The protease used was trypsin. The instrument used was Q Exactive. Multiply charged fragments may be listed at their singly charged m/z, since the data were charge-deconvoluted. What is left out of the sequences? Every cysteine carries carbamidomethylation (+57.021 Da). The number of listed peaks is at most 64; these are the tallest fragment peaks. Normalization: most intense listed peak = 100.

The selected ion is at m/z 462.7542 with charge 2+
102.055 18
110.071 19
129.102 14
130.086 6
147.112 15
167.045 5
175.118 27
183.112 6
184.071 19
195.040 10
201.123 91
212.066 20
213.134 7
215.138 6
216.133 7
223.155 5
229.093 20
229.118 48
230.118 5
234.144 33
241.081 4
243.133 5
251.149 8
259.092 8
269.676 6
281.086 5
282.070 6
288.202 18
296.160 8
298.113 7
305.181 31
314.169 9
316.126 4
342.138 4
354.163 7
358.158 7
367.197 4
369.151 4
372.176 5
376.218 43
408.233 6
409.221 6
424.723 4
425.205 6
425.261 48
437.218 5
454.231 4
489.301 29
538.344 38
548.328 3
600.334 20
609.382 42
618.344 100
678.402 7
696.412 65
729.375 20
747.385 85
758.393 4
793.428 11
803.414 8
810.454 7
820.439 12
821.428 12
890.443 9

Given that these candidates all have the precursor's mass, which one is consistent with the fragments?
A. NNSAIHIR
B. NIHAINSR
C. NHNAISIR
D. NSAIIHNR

A: NNSAIHIR. Matched b and y ions: 10 for A, 2 for B, 3 for C and 2 for D.

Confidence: 99%
Fragment assignments:
110.071	imm. H
175.118	y1
212.066	b2-NH3
229.093	b2
269.676	y4^2
288.202	y2
298.113	b3-H2O
316.126	b3
369.151	b4-H2O
408.233	y3-NH3
409.221	SAIH internal
425.261	y3
538.344	y4
609.382	y5
678.402	y6-H2O
696.412	y6
793.428	y7-NH3
810.454	y7